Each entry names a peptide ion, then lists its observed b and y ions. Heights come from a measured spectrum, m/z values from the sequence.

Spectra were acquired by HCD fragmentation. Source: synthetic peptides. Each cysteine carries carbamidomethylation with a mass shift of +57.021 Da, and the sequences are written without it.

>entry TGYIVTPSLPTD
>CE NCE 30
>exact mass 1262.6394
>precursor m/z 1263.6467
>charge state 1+
235.092 5% [y2]
322.140 11% [b3]
332.145 100% [y3]
435.224 8% [b4]
445.229 14% [y4]
534.292 5% [b5]
629.314 57% [y6]
635.340 12% [b6]
819.425 3% [b8]
932.509 5% [b9]

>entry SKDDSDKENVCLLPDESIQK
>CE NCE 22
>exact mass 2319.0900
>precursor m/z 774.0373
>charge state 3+
147.113 2% [y1]
216.134 7% [b2]
331.161 1% [b3]
408.709 7% [y7++]
446.188 1% [b4]
465.251 3% [y8++]
559.752 10% [b10++]
601.808 3% [y10++]
604.330 5% [y5]
639.767 14% [b11++]
648.247 3% [b6]
651.342 1% [y11++]
696.309 38% [b12++]
752.851 100% [b13++]
816.410 88% [y7]
836.932 1% [y14++]
858.891 6% [b15++]
929.494 15% [y8]
937.962 2% [y16++]
995.475 5% [y17++]
1023.470 2% [b18++]
1042.578 8% [y9]
1052.989 19% [y18++]
1087.500 3% [b19++]
1118.496 5% [b10]
1202.609 7% [y10]
1504.695 2% [b13]

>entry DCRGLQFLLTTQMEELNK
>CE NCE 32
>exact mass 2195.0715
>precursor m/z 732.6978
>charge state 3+
147.113 24% [y1]
261.156 44% [y2]
365.669 20% [b6++]
374.240 24% [y3]
382.186 2% [y6++]
432.166 3% [b3]
439.203 57% [b7++]
446.216 4% [y7++]
495.745 40% [b8++]
496.740 13% [y8++]
503.282 23% [y4]
552.287 11% [b9++]
602.271 13% [b5]
602.811 15% [b10++]
632.325 31% [y5]
653.335 3% [b11++]
660.347 3% [y11++]
730.330 58% [b6]
763.365 69% [y6]
877.398 100% [b7]
891.424 38% [y7]
990.483 83% [b8]
992.472 61% [y8]
1093.519 65% [y9]
1103.567 42% [b9]
1204.614 10% [b10]
1206.604 34% [y10]
1305.662 4% [b11]
1319.688 4% [y11]

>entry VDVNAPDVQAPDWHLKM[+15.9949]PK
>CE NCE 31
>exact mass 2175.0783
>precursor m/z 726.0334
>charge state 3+
147.113 4% [y1]
215.103 43% [b2]
244.166 17% [y2]
314.171 12% [b3]
391.201 9% [y3]
428.214 10% [b4]
478.263 7% [y7++]
499.251 23% [b5]
519.296 9% [y4]
584.303 13% [y9++]
619.821 11% [y10++]
632.380 7% [y5]
683.850 8% [y11++]
733.385 21% [y12++]
769.439 4% [y6]
790.898 8% [y13++]
839.424 100% [y14++]
874.943 31% [y15++]
931.965 17% [y16++]
955.518 9% [y7]
981.499 4% [y17++]
1039.012 6% [y18++]
1167.598 36% [y9]
1238.635 13% [y10]

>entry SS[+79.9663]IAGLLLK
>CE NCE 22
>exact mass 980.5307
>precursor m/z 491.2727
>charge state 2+
147.113 14% [y1]
255.038 18% [b2]
260.197 8% [y2]
364.257 6% [y7++]
368.122 6% [b3]
373.281 10% [y3]
439.159 8% [b4]
486.365 4% [y4]
543.386 42% [y5]
614.424 100% [y6]
727.508 26% [y7]
894.506 3% [y8]